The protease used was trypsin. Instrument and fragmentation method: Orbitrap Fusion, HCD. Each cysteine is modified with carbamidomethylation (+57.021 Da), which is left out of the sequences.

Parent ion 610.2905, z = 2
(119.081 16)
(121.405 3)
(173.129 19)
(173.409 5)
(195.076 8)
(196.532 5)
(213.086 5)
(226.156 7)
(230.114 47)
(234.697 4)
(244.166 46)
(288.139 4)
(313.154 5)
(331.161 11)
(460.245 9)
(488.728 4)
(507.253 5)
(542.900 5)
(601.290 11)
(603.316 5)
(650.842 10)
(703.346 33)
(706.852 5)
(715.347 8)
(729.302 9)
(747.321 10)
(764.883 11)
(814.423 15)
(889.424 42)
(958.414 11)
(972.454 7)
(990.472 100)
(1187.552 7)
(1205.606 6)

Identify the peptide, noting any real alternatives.
1) TQTWGWTDPK - very strong, 99%

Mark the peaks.
244.166 = y2, 460.245 = y4, 703.346 = y6, 889.424 = y7, 990.472 = y8, 230.114 = b2, 331.161 = b3, 226.156 = y2-H2O, 972.454 = y8-H2O, 213.086 = b2-NH3, 313.154 = b3-H2O, 958.414 = b8-H2O, 601.290 = precursor-H2O^2+

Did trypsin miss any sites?
Missed sites: 0.

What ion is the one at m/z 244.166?
The ion observed at m/z 244.166 is y2. It represents the last 2 residues (PK), charge 1+.

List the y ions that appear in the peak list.
y2, y4, y6, y7 and y8.

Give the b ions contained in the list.
b2 and b3.